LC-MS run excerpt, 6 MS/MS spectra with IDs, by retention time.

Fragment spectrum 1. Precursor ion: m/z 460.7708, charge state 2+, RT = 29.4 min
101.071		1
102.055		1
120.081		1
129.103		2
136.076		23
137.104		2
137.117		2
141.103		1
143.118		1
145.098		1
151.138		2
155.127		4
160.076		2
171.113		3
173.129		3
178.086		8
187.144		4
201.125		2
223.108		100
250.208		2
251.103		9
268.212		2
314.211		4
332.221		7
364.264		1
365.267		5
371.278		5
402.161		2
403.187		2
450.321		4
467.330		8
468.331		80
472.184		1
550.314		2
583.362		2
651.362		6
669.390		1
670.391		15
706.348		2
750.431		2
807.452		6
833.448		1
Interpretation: LGVTANDVK[Label:2H(4)] (confidence 0.90)
Peak labels:
y1: 151.138
y2: 250.208
y5: 550.314
y6: 651.362
y7: 750.431
y8: 807.452
b2: 171.113
a2: 143.118

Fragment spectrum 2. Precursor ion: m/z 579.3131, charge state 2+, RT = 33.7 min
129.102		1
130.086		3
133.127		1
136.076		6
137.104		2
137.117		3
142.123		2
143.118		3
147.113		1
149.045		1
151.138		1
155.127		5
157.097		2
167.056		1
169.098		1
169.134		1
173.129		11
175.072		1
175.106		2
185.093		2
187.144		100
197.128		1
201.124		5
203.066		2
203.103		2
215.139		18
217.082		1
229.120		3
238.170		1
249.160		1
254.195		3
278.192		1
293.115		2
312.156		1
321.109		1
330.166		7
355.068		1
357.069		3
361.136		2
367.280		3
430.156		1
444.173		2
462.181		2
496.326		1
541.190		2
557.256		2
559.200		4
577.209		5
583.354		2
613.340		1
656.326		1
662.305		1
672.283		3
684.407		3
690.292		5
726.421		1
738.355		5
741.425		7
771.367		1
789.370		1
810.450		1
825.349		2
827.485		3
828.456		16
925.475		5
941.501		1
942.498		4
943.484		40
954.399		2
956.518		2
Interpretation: TLDSGTSEIVK[Label:13C(6)15N(2)] (confidence 0.99)
Peak labels:
y1: 155.127
y2: 254.195
y3: 367.280
y4: 496.326
y5: 583.354
y6: 684.407
y7: 741.425
y8: 828.456
y9: 943.484
b2: 215.139
b3: 330.166
b7: 662.305
y1-H2O: 137.117
y8-H2O: 810.450
y9-H2O: 925.475
b2-H2O: 197.128
b3-H2O: 312.156
b6-H2O: 557.256
a2: 187.144
int. DS-CO: 175.072
int. LD-CO: 201.124
int. DS: 203.066
int. SE: 217.082
int. LD: 229.120
int. DSGT: 361.136

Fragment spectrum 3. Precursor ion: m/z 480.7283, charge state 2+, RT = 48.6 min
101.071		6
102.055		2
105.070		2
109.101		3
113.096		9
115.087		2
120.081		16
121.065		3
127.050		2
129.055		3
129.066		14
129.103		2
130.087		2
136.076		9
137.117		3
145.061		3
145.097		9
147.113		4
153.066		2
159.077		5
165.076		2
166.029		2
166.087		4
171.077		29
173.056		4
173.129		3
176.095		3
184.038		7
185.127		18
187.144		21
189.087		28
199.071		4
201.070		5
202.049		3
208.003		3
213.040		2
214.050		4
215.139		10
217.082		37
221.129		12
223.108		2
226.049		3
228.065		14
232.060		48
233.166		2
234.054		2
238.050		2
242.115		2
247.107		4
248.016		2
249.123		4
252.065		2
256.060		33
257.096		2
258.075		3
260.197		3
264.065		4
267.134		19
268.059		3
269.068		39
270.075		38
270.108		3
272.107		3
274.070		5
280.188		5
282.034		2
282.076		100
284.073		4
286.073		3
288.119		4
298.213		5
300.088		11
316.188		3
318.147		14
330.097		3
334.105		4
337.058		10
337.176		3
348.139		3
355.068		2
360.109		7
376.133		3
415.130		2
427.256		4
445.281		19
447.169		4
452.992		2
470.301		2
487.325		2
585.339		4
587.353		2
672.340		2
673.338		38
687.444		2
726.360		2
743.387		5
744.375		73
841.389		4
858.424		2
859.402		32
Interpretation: TDAC[+125.0477]FIR[+10.0083] (confidence 0.90)
Peak labels:
y1: 185.127
y2: 298.213
y3: 445.281
y4: 673.338
y4(2+): 337.176
y5: 744.375
y6: 859.402
b2: 217.082
b3: 288.119
y6-H2O: 841.389
b2-H2O: 199.071
b3-H2O: 270.108
a2: 189.087
int. DAC[+125.0477]: 415.130
int. AC[+125.0477]F: 447.169
immonium F: 120.081

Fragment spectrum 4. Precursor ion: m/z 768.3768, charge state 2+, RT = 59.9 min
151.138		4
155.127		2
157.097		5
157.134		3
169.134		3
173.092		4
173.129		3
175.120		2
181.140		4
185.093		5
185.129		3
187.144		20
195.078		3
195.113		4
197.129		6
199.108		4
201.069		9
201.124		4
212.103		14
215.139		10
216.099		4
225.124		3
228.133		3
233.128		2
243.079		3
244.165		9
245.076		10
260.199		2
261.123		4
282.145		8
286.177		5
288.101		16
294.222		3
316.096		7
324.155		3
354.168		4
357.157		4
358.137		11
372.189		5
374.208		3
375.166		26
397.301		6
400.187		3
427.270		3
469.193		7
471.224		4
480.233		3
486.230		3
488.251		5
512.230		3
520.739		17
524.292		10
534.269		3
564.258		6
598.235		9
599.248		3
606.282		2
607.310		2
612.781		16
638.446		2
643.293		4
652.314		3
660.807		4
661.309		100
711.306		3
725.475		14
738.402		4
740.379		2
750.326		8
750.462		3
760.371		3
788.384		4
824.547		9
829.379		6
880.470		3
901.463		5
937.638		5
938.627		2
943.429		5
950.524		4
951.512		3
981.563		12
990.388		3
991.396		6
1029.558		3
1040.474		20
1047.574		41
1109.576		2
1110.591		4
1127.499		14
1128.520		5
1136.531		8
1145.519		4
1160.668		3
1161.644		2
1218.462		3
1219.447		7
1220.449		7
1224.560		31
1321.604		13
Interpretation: TLPPSPNWYC[+125.0477]AR[+6.0201] (confidence 0.90)
Peak labels:
y1: 181.140
y3: 480.233
y4: 643.293
y5: 829.379
y6: 943.429
y7: 1040.474
y7(2+): 520.739
y8: 1127.499
y8(2+): 564.258
y9: 1224.560
y9(2+): 612.781
y10: 1321.604
y10(2+): 661.309
b2: 215.139
y7-NH3(2+): 512.230
y10-H2O(2+): 652.314
b2-H2O: 197.129
a2: 187.144
int. PPS: 282.145

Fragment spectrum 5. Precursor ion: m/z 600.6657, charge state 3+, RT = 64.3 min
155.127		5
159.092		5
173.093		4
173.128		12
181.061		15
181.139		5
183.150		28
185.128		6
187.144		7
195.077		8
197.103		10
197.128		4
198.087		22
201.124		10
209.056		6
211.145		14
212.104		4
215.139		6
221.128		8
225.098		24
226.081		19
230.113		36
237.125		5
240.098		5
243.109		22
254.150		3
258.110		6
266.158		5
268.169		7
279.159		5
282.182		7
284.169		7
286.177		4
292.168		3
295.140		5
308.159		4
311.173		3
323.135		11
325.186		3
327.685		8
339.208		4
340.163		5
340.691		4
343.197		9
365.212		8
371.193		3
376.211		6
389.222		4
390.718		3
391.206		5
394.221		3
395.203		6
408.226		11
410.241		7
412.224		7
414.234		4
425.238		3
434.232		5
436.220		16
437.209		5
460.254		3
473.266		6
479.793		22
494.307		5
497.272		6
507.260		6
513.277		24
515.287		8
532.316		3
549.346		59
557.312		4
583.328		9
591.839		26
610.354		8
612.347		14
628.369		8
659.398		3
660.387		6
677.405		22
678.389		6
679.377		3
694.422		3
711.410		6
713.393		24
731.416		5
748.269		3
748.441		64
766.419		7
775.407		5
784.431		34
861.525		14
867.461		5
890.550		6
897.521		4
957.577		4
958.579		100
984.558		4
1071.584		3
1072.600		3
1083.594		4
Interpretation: TQLATLTSSLATVTQEK[Label:13C(6)15N(2)] (confidence 0.99)
Peak labels:
y1: 155.127
y2: 284.169
y3: 412.224
y4: 513.277
y5: 612.347
y6: 713.393
y7: 784.431
y8: 897.521
y9: 984.558
y10: 1071.584
b2: 230.113
b3: 343.197
b4: 414.234
b5: 515.287
b6: 628.369
y2-H2O: 266.158
y3-H2O: 394.221
y3-NH3: 395.203
y7-H2O: 766.419
b2-H2O: 212.104
b3-H2O: 325.186
b5-H2O: 497.272
b6-H2O: 610.354
b7-H2O: 711.410
int. LAT: 286.177

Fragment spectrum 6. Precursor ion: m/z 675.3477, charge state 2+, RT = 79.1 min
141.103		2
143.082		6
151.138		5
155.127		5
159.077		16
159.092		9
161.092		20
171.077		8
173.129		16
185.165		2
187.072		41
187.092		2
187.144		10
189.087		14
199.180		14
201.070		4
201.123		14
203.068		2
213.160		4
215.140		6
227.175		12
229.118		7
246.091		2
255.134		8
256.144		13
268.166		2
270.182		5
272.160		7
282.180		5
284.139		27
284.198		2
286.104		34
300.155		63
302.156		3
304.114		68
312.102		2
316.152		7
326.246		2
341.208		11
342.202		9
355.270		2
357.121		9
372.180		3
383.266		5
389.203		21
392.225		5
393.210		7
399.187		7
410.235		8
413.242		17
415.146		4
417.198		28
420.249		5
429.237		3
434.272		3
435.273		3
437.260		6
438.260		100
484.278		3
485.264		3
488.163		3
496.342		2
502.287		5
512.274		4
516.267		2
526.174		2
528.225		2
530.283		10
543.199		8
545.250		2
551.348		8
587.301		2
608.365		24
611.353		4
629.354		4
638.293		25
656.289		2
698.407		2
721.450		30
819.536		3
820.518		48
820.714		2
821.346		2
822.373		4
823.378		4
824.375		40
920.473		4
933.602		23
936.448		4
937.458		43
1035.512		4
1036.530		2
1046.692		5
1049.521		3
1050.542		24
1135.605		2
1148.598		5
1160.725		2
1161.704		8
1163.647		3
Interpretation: DALLLWC[+125.0477]QMK[+4.0251] (confidence 0.90)
Peak labels:
y1: 151.138
y2: 282.180
y3: 410.235
y4: 638.293
y5: 824.375
y6: 937.458
y7: 1050.542
b2: 187.072
b3: 300.155
b4: 413.242
y3-H2O: 392.225
y3-NH3: 393.210
a2: 159.077
a3: 272.160
int. C[+125.0477]QM: 488.163
int. LWC[+125.0477]: 528.225
int. WC[+125.0477]Q: 543.199
int. LWC[+125.0477]Q: 656.289
immonium W: 159.092

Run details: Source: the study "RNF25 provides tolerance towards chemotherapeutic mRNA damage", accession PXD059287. Species of origin: Homo sapiens. Conditions of this sample: strain: HAP1; material: cells; dose: 5 µM; time: 4 hours; extract: diGly (ubiquitin remnant) peptide enrichment. For digestion, trypsin was used. Precursors were fragmented using HCD; instrument: Q Exactive Plus.